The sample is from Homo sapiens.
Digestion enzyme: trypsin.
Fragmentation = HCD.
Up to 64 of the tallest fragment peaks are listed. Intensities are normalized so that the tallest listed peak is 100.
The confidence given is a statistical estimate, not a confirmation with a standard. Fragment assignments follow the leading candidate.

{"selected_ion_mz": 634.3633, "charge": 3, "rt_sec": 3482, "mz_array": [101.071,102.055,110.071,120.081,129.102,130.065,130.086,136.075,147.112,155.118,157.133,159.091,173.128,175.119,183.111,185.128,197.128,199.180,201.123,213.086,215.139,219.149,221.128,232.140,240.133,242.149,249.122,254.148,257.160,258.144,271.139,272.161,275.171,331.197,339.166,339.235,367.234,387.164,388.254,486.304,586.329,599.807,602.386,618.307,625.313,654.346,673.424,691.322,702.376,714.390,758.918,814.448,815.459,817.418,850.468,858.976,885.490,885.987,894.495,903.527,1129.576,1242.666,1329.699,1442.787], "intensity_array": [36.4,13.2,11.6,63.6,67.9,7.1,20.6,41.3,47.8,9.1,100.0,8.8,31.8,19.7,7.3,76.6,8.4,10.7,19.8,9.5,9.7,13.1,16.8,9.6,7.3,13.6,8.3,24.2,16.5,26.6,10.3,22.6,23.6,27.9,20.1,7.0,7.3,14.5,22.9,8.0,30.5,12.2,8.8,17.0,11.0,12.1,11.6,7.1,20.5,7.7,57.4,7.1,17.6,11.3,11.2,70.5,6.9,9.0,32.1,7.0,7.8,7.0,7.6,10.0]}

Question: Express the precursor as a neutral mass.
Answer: 1900.068 Da, i.e. (m/z − 1.00728) × 3.

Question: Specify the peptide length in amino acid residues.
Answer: 17 amino acid residues.

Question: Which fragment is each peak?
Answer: 157.133: a_2+, 185.128: b_2+, 858.976: y_15++, 129.102: y_1-H2O+, 758.918: y_13++, 147.112: y_1+, 101.071: imm Q, 894.495: y_16++, 173.128: internal-SI-CO, 258.144: y_2-NH3+, 254.148: b_3-H2O+, 275.171: y_2+, 388.254: y_3+, 272.161: b_3+, 130.086: y_1-NH3+, 702.376: y_12++, 201.123: internal-SI, 815.459: y_14++, 257.160: y_2-H2O+, 242.149: internal-LQ, 102.055: imm E, 673.424: y_6+, 850.468: y_15-NH3++, 215.139: internal-TL, 885.987: y_16-NH3++, 602.386: y_5+, 197.128: internal-TL-H2O, 183.111: internal-SI-H2O, 367.234: b_4-H2O+

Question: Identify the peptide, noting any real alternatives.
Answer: LASILNRTETEATLLQK (prob. 99%)

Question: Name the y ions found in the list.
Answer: y1, y2, y3, y5, y6, y12, y13, y14, y15 and y16.

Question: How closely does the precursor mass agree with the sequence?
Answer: The m/z calculates to 634.3616, so the error is +2.7 ppm.

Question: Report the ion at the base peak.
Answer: m/z: 157.133 | Ion: a_2+ | Description: the first 2 residues (LA), charge 1+, minus CO